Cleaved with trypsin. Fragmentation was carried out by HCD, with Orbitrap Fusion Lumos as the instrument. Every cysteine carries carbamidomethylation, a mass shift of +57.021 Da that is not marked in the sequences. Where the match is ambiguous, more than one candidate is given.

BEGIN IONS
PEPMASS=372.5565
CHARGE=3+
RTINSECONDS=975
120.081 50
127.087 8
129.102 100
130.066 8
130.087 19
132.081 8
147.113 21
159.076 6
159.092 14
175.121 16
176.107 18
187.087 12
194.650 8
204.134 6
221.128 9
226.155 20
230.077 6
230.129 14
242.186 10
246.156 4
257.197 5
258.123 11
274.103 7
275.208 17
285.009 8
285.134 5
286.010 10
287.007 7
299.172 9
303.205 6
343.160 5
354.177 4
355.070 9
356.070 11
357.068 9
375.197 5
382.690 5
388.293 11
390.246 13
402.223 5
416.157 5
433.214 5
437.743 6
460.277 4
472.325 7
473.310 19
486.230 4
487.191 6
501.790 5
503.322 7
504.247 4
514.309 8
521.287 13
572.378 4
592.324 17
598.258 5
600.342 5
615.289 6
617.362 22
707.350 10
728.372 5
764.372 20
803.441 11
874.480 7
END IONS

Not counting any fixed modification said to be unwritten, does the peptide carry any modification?
Negative.

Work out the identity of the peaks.
147.11,y1 +K
275.21,y2 +K
388.29,y3 +I
194.65,y3^2
503.32,y4 +D
617.36,y5 +N
803.44,y6 +W
402.22,y6^2
874.48,y7 +A
437.74,y7^2
501.79,y8^2 +K
242.19,b2 +LK
728.37,b6
129.10,y1-H2O
130.09,y1-NH3
257.20,y2-H2O
343.16,NDI internal
416.16,WND internal
487.19,AWND internal
159.09,immonium W

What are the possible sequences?
#1 LKAWNDIKK [99%]

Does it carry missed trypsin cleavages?
2, located after K2 and K8.

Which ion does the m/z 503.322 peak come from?
The peak at m/z 503.322 comes from y4, that is, the last 4 residues (DIKK), charge 1+.

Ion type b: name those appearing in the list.
b2 and b6.